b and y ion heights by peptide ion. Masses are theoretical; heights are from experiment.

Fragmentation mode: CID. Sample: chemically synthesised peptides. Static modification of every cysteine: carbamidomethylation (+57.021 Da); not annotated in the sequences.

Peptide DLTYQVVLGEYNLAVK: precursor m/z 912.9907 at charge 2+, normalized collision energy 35
317.218 [500] = y3+
330.166 [100] = b3+
430.302 [400] = y4+
493.229 [300] = b4+
544.345 [700] = y5+
621.288 [500] = b5+
666.880 [100] = y12++
707.409 [1700] = y6+
720.356 [1300] = b6+
748.411 [800] = y13++
798.935 [600] = y14++
819.425 [2100] = b7+
836.451 [1899] = y7+
855.477 [200] = y15++
893.473 [10000] = y8+
932.509 [2900] = b8+
989.530 [1100] = b9+
1006.557 [3000] = y9+
1105.625 [2400] = y10+
1118.573 [800] = b10+
1204.694 [900] = y11+
1281.636 [600] = b11+
1332.752 [500] = y12+
1395.679 [300] = b12+
1508.763 [900] = b13+
1579.800 [800] = b14+
1678.869 [1000] = b15+

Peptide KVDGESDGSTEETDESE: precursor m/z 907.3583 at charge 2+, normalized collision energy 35
343.198 [1400] = b3+
400.219 [200] = b4+
438.191 [200] = b9++
529.262 [4099] = b5+
553.236 [100] = b11++
580.210 [1801] = y5+
616.294 [2700] = b6+
617.757 [500] = b12++
709.252 [3501] = y6+
725.794 [500] = b14++
731.321 [10000] = b7+
788.342 [3899] = b8+
790.316 [400] = b15++
833.832 [3301] = b16++
838.295 [1700] = y7+
875.374 [8701] = b9+
939.343 [3301] = y8+
976.422 [4500] = b10+
1026.375 [1000] = y9+
1083.396 [2600] = y10+
1105.464 [9502] = b11+
1198.423 [2400] = y11+
1234.507 [8398] = b12+
1285.455 [3401] = y12+
1335.555 [100] = b13+
1414.498 [300] = y13+
1471.519 [1000] = y14+
1586.546 [1300] = y15+

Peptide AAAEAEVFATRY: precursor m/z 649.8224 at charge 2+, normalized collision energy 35
338.182 [667] = y2+
439.230 [1000] = y3+
510.267 [1000] = y4+
543.241 [667] = b6+
559.285 [10000] = b11++
642.309 [667] = b7+
657.336 [1333] = y5+
756.404 [667] = y6+
789.378 [1000] = b8+
860.415 [1000] = b9+
885.446 [667] = y7+
961.463 [1000] = b10+
1117.564 [2000] = b11+

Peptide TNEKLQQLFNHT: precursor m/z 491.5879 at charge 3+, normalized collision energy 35
216.098 [1200] = b2+
257.124 [300] = y2+
259.622 [200] = y4++
316.164 [300] = y5++
345.140 [300] = b3+
357.693 [500] = b6++
371.167 [1400] = y3+
380.193 [400] = y6++
421.722 [1700] = b7++
444.222 [400] = y7++
473.235 [700] = b4+
478.264 [1100] = b8++
500.764 [600] = y8++
518.236 [4700] = y4+
551.798 [200] = b9++
564.812 [1700] = y9++
586.320 [300] = b5+
608.820 [100] = b10++
629.333 [10000] = y10++
631.320 [2400] = y5+
677.349 [900] = b11++
686.354 [1300] = y11++
714.378 [500] = b6+
759.378 [700] = y6+
842.437 [500] = b7+

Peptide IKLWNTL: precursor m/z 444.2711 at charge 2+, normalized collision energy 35
233.150 [1538] = y2+
242.186 [5386] = b2+
271.178 [10000] = b4++
347.193 [3076] = y3+
355.270 [1538] = b3+
378.724 [2307] = b6++
387.729 [1538] = y6++
533.272 [1538] = y4+
541.350 [4614] = b4+
646.356 [7690] = y5+
655.393 [769] = b5+
756.440 [3076] = b6+
774.451 [769] = y6+

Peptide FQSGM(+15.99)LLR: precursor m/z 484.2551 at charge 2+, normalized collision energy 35
175.119 [500] = y1+
276.134 [3899] = b2+
288.203 [300] = y2+
363.166 [400] = b3+
401.287 [700] = y3+
410.721 [500] = y7++
548.323 [100] = y4+
605.344 [1300] = y5+
680.307 [100] = b6+
692.376 [10000] = y6+
793.391 [300] = b7+

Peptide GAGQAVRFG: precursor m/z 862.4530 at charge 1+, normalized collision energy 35
314.146 [100] = b4+
379.209 [400] = y3+
385.183 [900] = b5+
478.277 [1300] = y4+
484.251 [1100] = b6+
549.314 [1000] = y5+
640.353 [10000] = b7+
677.373 [700] = y6+
734.394 [1100] = y7+
787.421 [3701] = b8+
805.432 [1899] = y8+